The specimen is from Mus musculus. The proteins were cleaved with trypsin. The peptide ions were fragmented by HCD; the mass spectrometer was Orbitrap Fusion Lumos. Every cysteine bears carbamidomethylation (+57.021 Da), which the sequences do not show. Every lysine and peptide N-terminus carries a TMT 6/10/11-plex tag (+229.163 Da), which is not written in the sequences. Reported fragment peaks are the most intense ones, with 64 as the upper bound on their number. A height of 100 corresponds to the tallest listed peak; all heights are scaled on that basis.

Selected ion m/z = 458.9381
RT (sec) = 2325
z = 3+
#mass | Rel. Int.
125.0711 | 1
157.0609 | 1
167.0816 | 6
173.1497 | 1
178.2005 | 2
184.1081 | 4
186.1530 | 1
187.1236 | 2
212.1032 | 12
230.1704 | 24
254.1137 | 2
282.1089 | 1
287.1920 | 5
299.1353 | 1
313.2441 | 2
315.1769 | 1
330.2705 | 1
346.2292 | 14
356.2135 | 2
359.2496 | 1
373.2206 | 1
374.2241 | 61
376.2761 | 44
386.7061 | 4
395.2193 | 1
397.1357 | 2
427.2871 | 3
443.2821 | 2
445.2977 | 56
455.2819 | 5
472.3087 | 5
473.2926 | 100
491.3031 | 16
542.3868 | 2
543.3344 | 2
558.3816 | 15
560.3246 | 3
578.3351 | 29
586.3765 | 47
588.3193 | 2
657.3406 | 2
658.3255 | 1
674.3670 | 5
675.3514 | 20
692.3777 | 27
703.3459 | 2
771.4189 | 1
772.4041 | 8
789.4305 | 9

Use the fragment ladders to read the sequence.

The precursor at m/z 458.9381 with charge 3+ has a neutral mass of 1373.792 Da.

y ions: C-terminus first, starting mass water plus a proton (19.018):
y1 376.2761: +357.2583 = K(+229.16)
y2 491.3031: +115.0270 = D
y3 578.3351: +87.0320 = S
y4 692.3777: +114.0426 = N
y5 789.4305: +97.0528 = P
Subtracting the last y ion from MH+: 585.37 = an open gap

In the b series, reading runs from the N-terminus and begins at a proton (1.007):
b1 287.1920: +286.1847 = G with the terminal +229.16
b2 374.2241: +87.0321 = S
b3 473.2926: +99.0685 = V
b4 586.3765: +113.0839 = L/I

This spectrum was matched to GSVLPNSDK, which has a computed mass of 1373.792 Da. The steps do not tell L from I, so the letters chosen there are not shown by the ladders.

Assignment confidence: 99%
What each peak is: 184.1081 (int PN-CO); 212.1032 (int PN); 230.1704 (intact tag); 287.1920 (b1); 299.1353 (int PNS); 346.2292 (a2); 356.2135 (b2-H2O); 359.2496 (y1-NH3); 374.2241 (b2); 376.2761 (y1); 386.7061 (y5-NH3++); 395.2193 (y5++); 445.2977 (a3); 455.2819 (b3-H2O); 473.2926 (b3); 491.3031 (y2); 558.3816 (a4); 560.3246 (y3-H2O); 578.3351 (y3); 586.3765 (b4); 674.3670 (y4-H2O); 675.3514 (y4-NH3); 692.3777 (y4); 771.4189 (y5-H2O); 772.4041 (y5-NH3); 789.4305 (y5)